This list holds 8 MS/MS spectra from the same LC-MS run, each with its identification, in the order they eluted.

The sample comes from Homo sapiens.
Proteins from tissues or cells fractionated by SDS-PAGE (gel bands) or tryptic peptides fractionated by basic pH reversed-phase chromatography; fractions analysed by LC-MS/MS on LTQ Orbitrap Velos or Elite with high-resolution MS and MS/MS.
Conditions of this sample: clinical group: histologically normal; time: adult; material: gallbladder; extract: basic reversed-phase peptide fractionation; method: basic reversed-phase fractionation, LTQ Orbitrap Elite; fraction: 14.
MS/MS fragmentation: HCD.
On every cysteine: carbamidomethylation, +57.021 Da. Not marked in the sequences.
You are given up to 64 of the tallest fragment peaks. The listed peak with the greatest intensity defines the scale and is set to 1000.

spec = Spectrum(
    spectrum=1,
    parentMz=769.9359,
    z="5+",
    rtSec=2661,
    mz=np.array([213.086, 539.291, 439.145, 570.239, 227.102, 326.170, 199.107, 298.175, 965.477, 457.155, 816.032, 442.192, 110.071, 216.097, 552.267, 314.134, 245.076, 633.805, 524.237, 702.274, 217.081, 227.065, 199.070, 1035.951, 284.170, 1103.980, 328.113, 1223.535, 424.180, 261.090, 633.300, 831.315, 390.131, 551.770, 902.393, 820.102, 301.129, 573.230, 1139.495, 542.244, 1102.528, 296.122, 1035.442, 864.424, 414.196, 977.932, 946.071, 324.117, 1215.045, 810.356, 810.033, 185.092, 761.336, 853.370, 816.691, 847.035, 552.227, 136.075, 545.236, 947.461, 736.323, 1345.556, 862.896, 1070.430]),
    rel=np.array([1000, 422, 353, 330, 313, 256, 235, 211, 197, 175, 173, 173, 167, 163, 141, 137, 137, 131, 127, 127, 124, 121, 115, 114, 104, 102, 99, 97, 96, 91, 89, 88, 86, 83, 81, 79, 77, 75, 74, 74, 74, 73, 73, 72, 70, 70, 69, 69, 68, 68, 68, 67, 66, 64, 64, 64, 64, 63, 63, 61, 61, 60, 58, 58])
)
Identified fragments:
y2 +HK 284.170
y5 +PGT 539.291
y8 +TSH 864.424
y9 +T 965.477
y10 +H 1102.528
y10^2 551.770
y11^2 +Y 633.300
y16^2 862.896
y18^2 +TE 977.932
y19^2 +D 1035.442
y20^2 +H 1103.980
y20^3 736.323
y21^2 +A 1139.495
y23^2 +PA 1223.535
y23^3 816.032
b2 +ED 245.076
b4 +PD 457.155
b5 +I 570.239
y9-H2O 947.461
y23-NH3^2 1215.045
b2-H2O 227.065
b3-H2O 324.117
b4-H2O 439.145
b5-H2O 552.227
a2 217.081
a3 314.134
a5 542.244
internal DP-CO 185.092
internal PE-CO 199.107
internal DP 213.086
internal SQ 216.097
internal PE 227.102
internal ME 261.090
internal YH 301.129
internal PDI 326.170
internal DPD 328.113
internal MEE 390.131
internal PESQ 442.192
internal PESQM 573.230
internal PESQME 702.274
imm(H) 110.071
imm(Y) 136.075
y11^2 M+1 633.805
y19^2 M+1 1035.951
Match: EDPDIPESQMEEPAAHDTEATATDYHTTSHPGTHK [high, 90%]

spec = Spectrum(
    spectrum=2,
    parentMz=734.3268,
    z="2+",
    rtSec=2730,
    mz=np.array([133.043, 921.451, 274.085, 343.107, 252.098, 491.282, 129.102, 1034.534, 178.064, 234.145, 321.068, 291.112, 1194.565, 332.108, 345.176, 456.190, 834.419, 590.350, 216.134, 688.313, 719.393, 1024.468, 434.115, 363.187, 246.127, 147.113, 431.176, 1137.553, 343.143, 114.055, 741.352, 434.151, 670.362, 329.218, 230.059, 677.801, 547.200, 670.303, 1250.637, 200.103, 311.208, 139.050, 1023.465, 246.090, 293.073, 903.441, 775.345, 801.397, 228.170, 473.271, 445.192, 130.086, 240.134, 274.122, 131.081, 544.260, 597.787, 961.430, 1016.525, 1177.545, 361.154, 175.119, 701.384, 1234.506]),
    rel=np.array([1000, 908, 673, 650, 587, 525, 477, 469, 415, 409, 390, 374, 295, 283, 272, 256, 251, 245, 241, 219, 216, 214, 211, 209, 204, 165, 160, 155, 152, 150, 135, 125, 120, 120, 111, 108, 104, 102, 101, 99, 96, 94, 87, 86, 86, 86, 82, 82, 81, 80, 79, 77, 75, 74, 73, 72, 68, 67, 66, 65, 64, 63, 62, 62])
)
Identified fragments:
y1 +K 147.113
y2 +S 234.145
y3 +E 363.187
y4 +K 491.282
y5 +V 590.350
y6 +E 719.393
y7 +D 834.419
y8 +S 921.451
y9 +L 1034.534
y10 +C 1194.565
y10^2 597.787
y11^2 +C 677.801
b1 +[+42.0106]-A 114.055
b2 +C 274.085
b3 +C 434.115
b4 +L 547.200
b10 1234.506
y1-H2O 129.102
y1-NH3 130.086
y2-H2O 216.134
y3-H2O 345.176
y4-H2O 473.271
y6-H2O 701.384
y8-H2O 903.441
y9-H2O 1016.525
y10-NH3 1177.545
a2 246.090
internal VK 228.170
internal CL-CO 246.127
internal CL 274.122
internal CC-CO 293.073
internal CC 321.068
internal SDE 332.108
internal CLS-H2O 343.143
internal CLS 361.154
internal SDEV 431.176
internal CCL 434.151
internal LSDE 445.192
imm(C(cam)) 133.043
Match: [+42.0106]-ACCLSDEVKESK [very high, 99%]

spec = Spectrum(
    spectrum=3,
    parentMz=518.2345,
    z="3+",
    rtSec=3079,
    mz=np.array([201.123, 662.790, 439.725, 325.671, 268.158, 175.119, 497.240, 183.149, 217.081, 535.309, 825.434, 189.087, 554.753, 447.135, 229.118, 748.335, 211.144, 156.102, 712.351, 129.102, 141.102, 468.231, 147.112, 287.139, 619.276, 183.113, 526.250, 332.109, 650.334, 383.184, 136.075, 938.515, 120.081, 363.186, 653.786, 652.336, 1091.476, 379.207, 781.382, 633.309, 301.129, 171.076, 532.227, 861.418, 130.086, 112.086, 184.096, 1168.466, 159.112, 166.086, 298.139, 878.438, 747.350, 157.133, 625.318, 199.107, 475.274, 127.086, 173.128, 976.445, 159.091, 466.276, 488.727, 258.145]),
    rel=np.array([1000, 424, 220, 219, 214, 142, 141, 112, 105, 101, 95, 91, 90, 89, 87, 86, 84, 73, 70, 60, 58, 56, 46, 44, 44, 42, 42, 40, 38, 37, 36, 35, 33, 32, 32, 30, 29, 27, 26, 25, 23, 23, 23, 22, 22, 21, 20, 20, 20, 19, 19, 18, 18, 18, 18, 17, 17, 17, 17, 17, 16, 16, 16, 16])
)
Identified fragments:
y1 +R 175.119
y4 +GFR 535.309
y4^2 268.158
y5 +D 650.334
y5^2 325.671
y6^2 +D 383.184
y7 +I 878.438
y7^2 439.725
y8^2 +D 497.240
y9^2 +D 554.753
y10^2 +E 619.276
y11^2 +S 662.790
b2 +DI 229.118
y5-NH3 633.309
y6-H2O 747.350
y6-NH3 748.335
y7-NH3 861.418
y8-NH3 976.445
y8-NH3^2 488.727
y9-NH3 1091.476
y11-H2O^2 653.786
b3-H2O 298.139
a2 201.123
internal SE-CO 189.087
internal SE 217.081
internal SED 332.109
internal SEDD 447.135
imm(R-NH3) 112.086
imm(F) 120.081
Match: DISEDDIDDGFRR [very high, 99%]

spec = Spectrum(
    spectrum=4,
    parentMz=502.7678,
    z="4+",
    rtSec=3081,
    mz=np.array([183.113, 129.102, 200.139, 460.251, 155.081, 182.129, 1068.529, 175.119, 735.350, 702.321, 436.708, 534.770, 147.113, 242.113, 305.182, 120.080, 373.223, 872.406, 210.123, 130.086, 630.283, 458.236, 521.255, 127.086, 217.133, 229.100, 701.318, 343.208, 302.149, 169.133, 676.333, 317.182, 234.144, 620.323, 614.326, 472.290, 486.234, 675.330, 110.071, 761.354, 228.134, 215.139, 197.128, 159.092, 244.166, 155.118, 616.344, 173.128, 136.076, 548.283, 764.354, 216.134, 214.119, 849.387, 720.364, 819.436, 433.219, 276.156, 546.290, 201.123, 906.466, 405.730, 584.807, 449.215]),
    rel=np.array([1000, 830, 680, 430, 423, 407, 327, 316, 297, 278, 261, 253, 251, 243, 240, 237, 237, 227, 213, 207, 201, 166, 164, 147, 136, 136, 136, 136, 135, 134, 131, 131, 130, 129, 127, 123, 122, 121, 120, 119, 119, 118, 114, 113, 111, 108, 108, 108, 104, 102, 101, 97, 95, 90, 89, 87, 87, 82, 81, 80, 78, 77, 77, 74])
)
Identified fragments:
y1 +K 147.113
y2 +S 234.144
y3 +A 305.182
y5 +TD 521.255
y6 +V 620.323
y7 +D 735.350
y8 +H 872.406
y8^2 436.708
y10 +PV 1068.529
y10^2 534.770
b2 +QV 228.134
y1-H2O 129.102
y1-NH3 130.086
y2-H2O 216.134
y6-NH3^2 302.149
b2-H2O 210.123
b6-H2O 548.283
a2 200.139
internal PGS 242.113
internal PFK 373.223
internal PVHD 449.215
internal SPFK 460.251
internal PFKV 472.290
internal PGSPF 486.234
internal PGSPFK 614.326
imm(H) 110.071
imm(F) 120.080
Match: QVPGSPFKVPVHDVTDASK [very high, 99%]

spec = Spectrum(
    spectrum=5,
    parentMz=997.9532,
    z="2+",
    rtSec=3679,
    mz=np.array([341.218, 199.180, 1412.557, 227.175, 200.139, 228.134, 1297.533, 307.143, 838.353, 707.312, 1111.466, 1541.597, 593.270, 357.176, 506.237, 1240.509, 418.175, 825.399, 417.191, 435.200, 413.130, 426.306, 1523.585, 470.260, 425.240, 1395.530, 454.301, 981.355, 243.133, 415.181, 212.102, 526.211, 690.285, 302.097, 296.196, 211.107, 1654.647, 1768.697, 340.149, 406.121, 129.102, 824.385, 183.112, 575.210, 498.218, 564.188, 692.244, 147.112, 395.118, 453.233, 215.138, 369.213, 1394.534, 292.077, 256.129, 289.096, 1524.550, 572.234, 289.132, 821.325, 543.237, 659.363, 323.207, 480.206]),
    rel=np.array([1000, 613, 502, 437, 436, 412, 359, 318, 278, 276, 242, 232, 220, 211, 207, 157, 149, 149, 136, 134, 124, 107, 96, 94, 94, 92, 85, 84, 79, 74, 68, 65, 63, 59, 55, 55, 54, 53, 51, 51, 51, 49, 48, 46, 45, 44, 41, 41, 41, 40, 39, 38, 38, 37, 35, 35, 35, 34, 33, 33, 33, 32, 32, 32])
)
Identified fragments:
y1 +K 147.112
y2 +C 307.143
y3 +Q 435.200
y4 +A 506.237
y5 +S 593.270
y6 +N 707.312
y7 +M 838.353
y9 +LC 1111.466
y10 +E 1240.509
y11 +G 1297.533
y12 +N[+0.9840] 1412.557
y13 +E 1541.597
b2 +II 227.175
b3 +N 341.218
b4 +L 454.301
y1-H2O 129.102
y2-H2O 289.132
y3-H2O 417.191
y3-NH3 418.175
y6-NH3 690.285
y7-NH3 821.325
y8-NH3 981.355
y12-H2O 1394.534
y12-NH3 1395.530
y13-H2O 1523.585
b3-H2O 323.207
a2 199.180
a4 426.306
internal IN-CO 200.139
internal LE-CO 215.138
internal IN 228.134
internal LE 243.133
internal QC 289.096
internal CM 292.077
internal EN[+0.9840]G 302.097
internal NLE 357.176
internal CMN 406.121
internal LEN[+0.9840]G 415.181
internal INLE 470.260
Match: IINLEN[+0.9840]GELCMNSAQCK [very high, 99%]

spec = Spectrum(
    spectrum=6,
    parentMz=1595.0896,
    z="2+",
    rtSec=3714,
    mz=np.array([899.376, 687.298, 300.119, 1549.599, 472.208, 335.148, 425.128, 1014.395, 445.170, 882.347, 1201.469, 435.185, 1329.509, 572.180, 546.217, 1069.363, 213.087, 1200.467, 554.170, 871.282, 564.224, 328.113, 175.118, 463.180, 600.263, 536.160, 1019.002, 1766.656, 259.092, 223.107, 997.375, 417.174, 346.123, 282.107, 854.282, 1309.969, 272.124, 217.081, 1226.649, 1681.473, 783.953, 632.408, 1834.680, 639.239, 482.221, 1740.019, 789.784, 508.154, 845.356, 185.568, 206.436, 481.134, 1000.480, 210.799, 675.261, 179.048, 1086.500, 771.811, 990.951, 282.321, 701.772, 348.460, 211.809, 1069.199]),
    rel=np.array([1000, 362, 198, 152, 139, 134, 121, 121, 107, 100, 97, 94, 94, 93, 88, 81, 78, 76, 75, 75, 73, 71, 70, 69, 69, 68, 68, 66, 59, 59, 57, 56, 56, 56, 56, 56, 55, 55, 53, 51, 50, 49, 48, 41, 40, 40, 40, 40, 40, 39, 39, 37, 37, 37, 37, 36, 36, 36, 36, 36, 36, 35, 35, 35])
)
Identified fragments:
y1 +R 175.118
y2 +C 335.148
y3 +H 472.208
y4 +Q 600.263
y5 +S 687.298
y7 +PD 899.376
y8 +D 1014.395
y9 +W 1200.467
y10 +E 1329.509
y12 +GY 1549.599
b5 572.180
b8 +PDS 871.282
y7-NH3 882.347
y8-NH3 997.375
b4-H2O 425.128
b5-H2O 554.170
b8-NH3 854.282
internal PD 213.087
internal SE 217.081
internal EE 259.092
internal PDS-H2O 282.107
internal PDS 300.119
internal DPD 328.113
internal SEE 346.123
internal PDSY 463.180
internal PDSYT 564.224
y9 M+1 1201.469
Match: [-17.0265]-QDSEEPDSYTECTDGYEWDPDSQHCR [high, 90%]

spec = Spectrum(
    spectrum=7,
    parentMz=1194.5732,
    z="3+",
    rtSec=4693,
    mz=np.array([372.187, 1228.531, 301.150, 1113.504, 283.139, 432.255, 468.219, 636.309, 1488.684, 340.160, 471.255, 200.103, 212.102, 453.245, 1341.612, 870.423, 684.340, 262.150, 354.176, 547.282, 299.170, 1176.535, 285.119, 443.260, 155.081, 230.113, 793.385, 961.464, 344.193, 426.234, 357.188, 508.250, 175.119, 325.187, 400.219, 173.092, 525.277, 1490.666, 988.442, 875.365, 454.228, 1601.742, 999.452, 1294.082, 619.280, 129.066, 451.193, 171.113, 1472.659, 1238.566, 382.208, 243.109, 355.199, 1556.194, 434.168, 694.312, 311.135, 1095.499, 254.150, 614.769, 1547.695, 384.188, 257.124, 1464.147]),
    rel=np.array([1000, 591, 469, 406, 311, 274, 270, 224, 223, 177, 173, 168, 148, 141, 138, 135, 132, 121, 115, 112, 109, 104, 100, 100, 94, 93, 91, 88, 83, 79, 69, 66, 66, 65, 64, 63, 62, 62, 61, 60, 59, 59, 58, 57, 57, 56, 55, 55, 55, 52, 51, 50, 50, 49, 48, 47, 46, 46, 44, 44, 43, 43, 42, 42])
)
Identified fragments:
y1 +R 175.119
y2 +S 262.150
y4 +AV 432.255
y5 +D 547.282
y6 +H 684.340
y7 +W 870.423
y9 +NE 1113.504
y10 +N[+0.9840] 1228.531
y10^2 614.769
y11 +I 1341.612
y12 +F 1488.684
y20^2 1238.566
b2 +AT 173.092
b3 +Q 301.150
b4 +A 372.187
b5 +V 471.255
y3-NH3 344.193
y9-H2O 1095.499
y21-NH3^2 1294.082
y26-NH3^2 1547.695
b2-H2O 155.081
b3-H2O 283.139
b4-H2O 354.176
b5-H2O 453.245
b5-NH3 454.228
b10-NH3 961.464
a5 443.260
internal AV 171.113
internal QA 200.103
internal PN 212.102
internal TQ 230.113
internal NQ 243.109
internal QQ 257.124
internal QAV 299.170
internal PNQ 340.160
internal TQAV 400.219
internal PNQQ 468.219
internal PAPNQ 508.250
internal PAPNQQ 636.309
internal PNQQPE 694.312
Match: ATQAVPAPNQQPEVFCNQIFIN[+0.9840]NEWHDAVSR [high, 95%]

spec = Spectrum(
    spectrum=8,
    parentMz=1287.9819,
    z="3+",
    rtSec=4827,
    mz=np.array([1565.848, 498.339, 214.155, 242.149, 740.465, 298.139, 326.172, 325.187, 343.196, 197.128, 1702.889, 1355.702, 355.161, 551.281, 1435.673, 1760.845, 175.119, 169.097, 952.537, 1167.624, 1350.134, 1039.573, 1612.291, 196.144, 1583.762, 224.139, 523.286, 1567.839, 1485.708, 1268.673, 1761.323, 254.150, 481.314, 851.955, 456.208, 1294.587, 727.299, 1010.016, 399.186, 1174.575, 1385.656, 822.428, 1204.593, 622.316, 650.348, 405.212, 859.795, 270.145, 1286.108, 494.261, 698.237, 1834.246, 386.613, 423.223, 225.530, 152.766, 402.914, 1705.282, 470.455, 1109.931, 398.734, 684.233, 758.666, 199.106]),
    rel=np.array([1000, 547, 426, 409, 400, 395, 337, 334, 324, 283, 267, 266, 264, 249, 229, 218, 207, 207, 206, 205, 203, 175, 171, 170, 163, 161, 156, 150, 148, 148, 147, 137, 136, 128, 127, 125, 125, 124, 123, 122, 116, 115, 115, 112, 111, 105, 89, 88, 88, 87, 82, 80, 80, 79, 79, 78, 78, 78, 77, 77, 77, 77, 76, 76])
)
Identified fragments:
y1 +R 175.119
y4 +PIL 498.339
y6 +LE 740.465
y8 +PD 952.537
y9 +S 1039.573
y10 +Q 1167.624
y11 +T 1268.673
y12 +S 1355.702
y14 +PI 1565.848
y15 +H 1702.889
y15^2 851.955
y18^2 +GCV 1010.016
y25^2 1435.673
b2 +QI 242.149
b3 +T 343.196
y4-NH3 481.314
b2-H2O 224.139
b3-H2O 325.187
b3-NH3 326.172
b4-NH3 423.223
b5-NH3 494.261
b6-H2O 622.316
a2 214.155
internal PA 169.097
internal PV 197.128
internal TP 199.106
internal GPV 254.150
internal TPA 270.145
internal PAE 298.139
internal PAEG 355.161
internal TPAE 399.186
internal PAEGPV 551.281
Match: QITPAEGPVVTAQYDCLGCVHPISTQSPDLEPILR [high, 90%]